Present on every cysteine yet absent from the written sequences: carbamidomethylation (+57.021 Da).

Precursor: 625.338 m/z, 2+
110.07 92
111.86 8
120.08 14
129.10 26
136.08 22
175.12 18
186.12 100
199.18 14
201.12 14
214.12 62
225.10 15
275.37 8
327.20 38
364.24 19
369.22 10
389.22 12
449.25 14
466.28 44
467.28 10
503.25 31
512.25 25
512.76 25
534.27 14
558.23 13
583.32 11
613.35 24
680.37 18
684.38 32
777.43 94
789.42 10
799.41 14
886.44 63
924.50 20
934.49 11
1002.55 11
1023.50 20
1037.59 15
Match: LLHSDAFPPPR
Est. probability: 99%
Elemental formula: C58H88N16O15 | Bonds covered: 8 of 10 | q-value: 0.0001 | Source protein: Ketohexokinase (KHK, P50053) | Protein's organism: Homo sapiens | Precursor neutral mass: 1248.661 Da | Order not shown by the fragments: none
Fragment matches: 110.07 immonium H, 120.08 immonium F, 175.12 y1, 199.18 a2, 225.10 internal HS, 364.24 b3, 369.22 y3, 449.25 y4-NH3, 466.28 y4, 503.25 y9-H2O²⁺, 512.25 y9²⁺, 613.35 y5, 684.38 y6, 799.41 y7, 886.44 y8, 1023.50 y9

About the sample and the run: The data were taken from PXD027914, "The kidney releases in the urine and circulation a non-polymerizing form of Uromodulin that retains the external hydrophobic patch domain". This one is from Homo sapiens. Sample conditions: material: urine; method: Orbitrap Exploris 480, FAIMS 3 compensation voltages, 180 min gradient. Peptides were generated by digestion with trypsin. Peptide fragmentation: HCD.